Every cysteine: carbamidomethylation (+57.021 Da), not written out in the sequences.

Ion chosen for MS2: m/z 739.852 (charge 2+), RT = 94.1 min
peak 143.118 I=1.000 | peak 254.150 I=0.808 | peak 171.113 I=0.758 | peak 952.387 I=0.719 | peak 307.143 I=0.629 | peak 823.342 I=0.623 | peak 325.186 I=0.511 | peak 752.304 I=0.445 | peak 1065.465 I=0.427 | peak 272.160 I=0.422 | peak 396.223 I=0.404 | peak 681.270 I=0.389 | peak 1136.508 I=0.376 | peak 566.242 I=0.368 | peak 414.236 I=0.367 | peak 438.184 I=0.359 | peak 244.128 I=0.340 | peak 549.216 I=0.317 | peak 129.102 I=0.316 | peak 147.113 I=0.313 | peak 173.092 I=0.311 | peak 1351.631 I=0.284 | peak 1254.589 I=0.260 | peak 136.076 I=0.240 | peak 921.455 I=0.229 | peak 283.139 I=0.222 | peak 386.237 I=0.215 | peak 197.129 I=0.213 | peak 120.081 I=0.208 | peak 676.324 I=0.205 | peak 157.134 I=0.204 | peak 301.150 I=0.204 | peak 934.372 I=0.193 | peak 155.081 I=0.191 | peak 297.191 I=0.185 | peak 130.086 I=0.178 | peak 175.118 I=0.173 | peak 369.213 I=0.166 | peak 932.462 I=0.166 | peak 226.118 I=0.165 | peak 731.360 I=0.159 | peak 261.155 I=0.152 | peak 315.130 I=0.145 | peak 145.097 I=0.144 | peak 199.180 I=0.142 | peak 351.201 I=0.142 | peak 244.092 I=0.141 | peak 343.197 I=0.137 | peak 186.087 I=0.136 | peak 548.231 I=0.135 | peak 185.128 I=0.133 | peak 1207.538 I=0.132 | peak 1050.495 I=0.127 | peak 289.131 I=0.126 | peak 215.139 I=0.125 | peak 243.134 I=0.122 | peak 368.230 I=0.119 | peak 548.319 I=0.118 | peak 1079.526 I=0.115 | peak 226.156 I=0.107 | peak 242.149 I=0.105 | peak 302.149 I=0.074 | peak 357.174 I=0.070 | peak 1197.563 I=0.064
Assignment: GLTAAIEAADQMCK
Conf.: near certain, 99%
Runners-up: none
Mods: only the fixed ones
Chemical formula: C60H103N17O22S2
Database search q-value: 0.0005
Residues the ladder does not order: G1-L2
Explained peaks: 143.118 -> a2 | 254.150 -> b3-H2O | 171.113 -> b2 | 952.387 -> y8 | 307.143 -> y2 | 823.342 -> y7 | 325.186 -> b4-H2O | 752.304 -> y6 | 1065.465 -> y9 | 272.160 -> b3 | 396.223 -> b5-H2O | 681.270 -> y5 | 1136.508 -> y10 | 566.242 -> y4 | 414.236 -> b5 | 438.184 -> y3 | 244.128 -> int TAA | 549.216 -> y4-NH3 | 129.102 -> y1-H2O | 147.113 -> y1 | 173.092 -> int TA | 386.237 -> a5 | 197.129 -> int LT-H2O | 157.134 -> int AI-CO | 934.372 -> y8-H2O | 155.081 -> int TA-H2O | 130.086 -> y1-NH3 | 226.118 -> int TAA-H2O | 315.130 -> int ADQ | 145.097 -> int TA-CO | 244.092 -> int DQ | 343.197 -> b4 | 548.231 -> y4-H2O | 185.128 -> int AI | 1207.538 -> y11 | 289.131 -> y2-H2O | 215.139 -> int LT | 243.134 -> int IE

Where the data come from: Recorded for this sample: organism: human gut metagenome; material: feces; clinical group: idiopathic REM sleep behaviour disorder. The protease here was trypsin. Instrument of acquisition: Q Exactive HF.